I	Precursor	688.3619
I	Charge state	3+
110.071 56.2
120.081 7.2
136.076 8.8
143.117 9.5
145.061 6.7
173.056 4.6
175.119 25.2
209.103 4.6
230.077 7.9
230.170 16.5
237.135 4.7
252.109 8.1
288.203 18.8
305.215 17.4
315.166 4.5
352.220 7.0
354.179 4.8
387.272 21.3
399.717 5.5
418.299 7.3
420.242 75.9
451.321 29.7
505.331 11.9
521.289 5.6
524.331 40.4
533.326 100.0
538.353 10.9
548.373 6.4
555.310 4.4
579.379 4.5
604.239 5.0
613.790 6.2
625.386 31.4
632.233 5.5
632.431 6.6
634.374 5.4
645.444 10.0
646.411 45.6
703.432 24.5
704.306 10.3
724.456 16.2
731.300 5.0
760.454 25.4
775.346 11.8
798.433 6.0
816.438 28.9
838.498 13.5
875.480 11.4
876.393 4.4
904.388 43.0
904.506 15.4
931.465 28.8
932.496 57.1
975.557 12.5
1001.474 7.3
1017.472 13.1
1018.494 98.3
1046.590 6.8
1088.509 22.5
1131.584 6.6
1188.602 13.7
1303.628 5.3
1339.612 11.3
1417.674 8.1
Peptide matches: {"[TMTpro]-DILGGN[Deamidated]GISDEYHVIR": "almost certain"}
Mods: a TMTpro tag on the N-terminus and deamidation on N6; Chemical formula: C84[13C]7H144N22[15N]2O30; Monoisotopic mass: 2062.0656 Da; Share of listed intensity explained: 68%; From protein: Glutaryl-CoA dehydrogenase, mitochondrial (Gcdh, Q60759); Position in protein: 387-402; Neutral mass: 2062.064 Da; Residues whose order the peaks leave open: E11-Y12
Fragment ions: b(2) = 533.326 | y(8) = 1018.494 | b(1) = 420.242 | b(7) = 932.496 | Imm-H = 110.071 | b(3) = 646.411 | y(4) = 524.331 | y(6) = 816.438 | y(7) = 931.465 | b(5) = 760.454 | y(1) = 175.119 | b(4) = 703.432 | y(3) = 387.272 | y(2) = 288.203 | tag ion = 305.215 | a(7) = 904.506 | y(10) = 1188.602 | a(2) = 505.331 | b(6) = 875.480 | Imm-Y = 136.076 | y(13) = 1417.674 | int GGN[Deamidated] = 230.077 | y(8)-NH3 = 1001.474 | int GN[Deamidated]-CO = 145.061 | y(9) = 1131.584 | y(6)-H2O = 798.433 | y(6)-H2O++ = 399.717 | y(11) = 1303.628 | int HV = 237.135 | int GN[Deamidated] = 173.056

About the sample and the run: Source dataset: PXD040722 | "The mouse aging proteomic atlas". Organism: Mus musculus. Conditions of this sample: strain: C57BL/6J; genotype: wild type; mixed in run: ages 6, 15, 24 and 30 months. The peptides come from proteins digested with trypsin. The measurements were made on Orbitrap Fusion Lumos.